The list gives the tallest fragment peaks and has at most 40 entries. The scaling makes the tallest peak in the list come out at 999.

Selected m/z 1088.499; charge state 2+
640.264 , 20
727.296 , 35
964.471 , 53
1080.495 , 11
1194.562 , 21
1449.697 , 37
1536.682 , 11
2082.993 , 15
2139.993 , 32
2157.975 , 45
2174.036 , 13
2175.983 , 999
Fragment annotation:
b5+ 640.264
b6+ 727.296
y15+ 1449.697
parent+ 2175.983
Top hit: FFDTESPGN(+0.98)GSATGFVVDAEK
Est. probability: 40%
Measured neutral mass: 2174.983 Da

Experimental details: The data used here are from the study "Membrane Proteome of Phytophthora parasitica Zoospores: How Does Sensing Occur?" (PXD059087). Derived from Phytophthora nicotianae. The sample was digested using trypsin. These spectra were measured on timsTOF Pro.